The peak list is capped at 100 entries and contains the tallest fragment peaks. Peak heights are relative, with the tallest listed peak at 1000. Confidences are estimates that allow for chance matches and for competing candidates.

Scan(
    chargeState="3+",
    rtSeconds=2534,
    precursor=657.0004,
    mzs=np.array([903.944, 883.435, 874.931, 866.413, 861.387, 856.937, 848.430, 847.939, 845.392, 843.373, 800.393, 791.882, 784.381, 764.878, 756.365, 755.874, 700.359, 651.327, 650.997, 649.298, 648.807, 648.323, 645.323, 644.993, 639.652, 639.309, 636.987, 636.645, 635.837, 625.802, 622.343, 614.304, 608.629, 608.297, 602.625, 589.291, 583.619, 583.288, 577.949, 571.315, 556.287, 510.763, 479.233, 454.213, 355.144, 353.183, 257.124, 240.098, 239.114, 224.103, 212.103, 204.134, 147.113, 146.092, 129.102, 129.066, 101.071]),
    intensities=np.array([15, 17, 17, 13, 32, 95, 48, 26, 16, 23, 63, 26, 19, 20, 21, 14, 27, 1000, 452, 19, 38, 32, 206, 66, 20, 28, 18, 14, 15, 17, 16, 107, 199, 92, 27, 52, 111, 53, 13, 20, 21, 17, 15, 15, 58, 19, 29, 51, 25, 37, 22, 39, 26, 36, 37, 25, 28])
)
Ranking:
* QQLAEEEARRPRGEDGK, probability 0.99
Mods: none; Chemical formula: C79H133N29O30; Theoretical neutral mass: 1967.9773 Da; Source protein: Inverted formin-2 (INF2, Q27J81); Species: Homo sapiens; Neutral mass: 1967.979 Da; Order not shown by the fragments: A8-D15
Fragment matches: 101.07 (a1), 129.10 (y1-18), 147.11 (y1), 204.13 (y2), 239.11 (b2-18), 240.10 (b2-17), 257.12 (b2), 353.18 (b3-17), 571.32 (y10^2), 635.84 (y11^2), 651.00 (parent-18^3), 651.33 (parent-17^3), 700.36 (y12^2), 755.87 (y13-18^2), 756.37 (y13-17^2), 764.88 (y13^2), 791.88 (y14-17^2), 800.39 (y14^2), 847.94 (y15-18^2), 848.43 (y15-17^2), 856.94 (y15^2), 883.44 (b15^2)

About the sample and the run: The sample is from Homo sapiens. Sample conditions: method: Q Exactive, LC-MS/MS. The digestion used trypsin. The peptide ions were fragmented by HCD.